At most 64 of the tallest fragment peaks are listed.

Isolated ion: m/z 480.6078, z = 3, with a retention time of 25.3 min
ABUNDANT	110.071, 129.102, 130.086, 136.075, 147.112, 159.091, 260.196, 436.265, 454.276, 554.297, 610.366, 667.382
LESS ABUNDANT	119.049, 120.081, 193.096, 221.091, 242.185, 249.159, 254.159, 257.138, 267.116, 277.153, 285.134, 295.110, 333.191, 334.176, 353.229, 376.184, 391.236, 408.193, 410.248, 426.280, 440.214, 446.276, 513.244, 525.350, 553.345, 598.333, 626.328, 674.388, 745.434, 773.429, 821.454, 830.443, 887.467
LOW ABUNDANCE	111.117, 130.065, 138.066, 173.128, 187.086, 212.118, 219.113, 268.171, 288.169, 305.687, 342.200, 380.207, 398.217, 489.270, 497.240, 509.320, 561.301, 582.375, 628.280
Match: RPVTVGYIYMLK
Confidence: 99%
Mods: none | Elemental formula: C68H110N16O16S | Error: +0.6 ppm | Cleavages seen: 10 of 11 | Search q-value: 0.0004 | Organism: Caulobacter vibrioides
Peak annotations:
imm(Y): 136.075
b4+: 454.276
y4+: 554.297
b6+: 610.366
y1+: 147.112
b4-H2O+: 436.265
y5+: 667.382
y1-H2O+: 129.102
y1-NH3+: 130.086
y2+: 260.196
b7+: 773.429
y7+: 887.467
y3+: 391.236
int. GY-CO: 193.096
a5+: 525.350
int. YI: 277.153
int. YI-CO: 249.159
int. YM: 295.110
b3+: 353.229
b5+: 553.345
a7+: 745.434
int. IYM: 408.193
int. YM-CO: 267.116
a4+: 426.280
b2+: 254.159
y6+: 830.443
int. GY: 221.091
int. GYI: 334.176
int. YIY: 440.214
y2-H2O+: 242.185
int. GYIY: 497.240
a6+: 582.375
b5-H2O++: 268.171
b6++: 305.687
Likely interfering peptide: HFIDLWK/2 at m/z 479.76, with b2+ 285.134, y2+ 333.191, b3+ 398.217, y3+ 446.276, b4+ 513.244, y4+ 561.301, b5+ 626.328, y5+ 674.388, y6+ 821.454

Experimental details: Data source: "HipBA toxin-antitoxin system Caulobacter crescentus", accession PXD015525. Taxonomy: Caulobacter vibrioides NA1000. Experimental condition: strain: NA1000; material: cells; genotype: wild type; time: exponential phase; medium: PYE; extract: SCX fraction, IMAC phosphopeptide enrichment. Digestion of the proteins employed trypsin. Instrument: Q Exactive; fragmentation: HCD.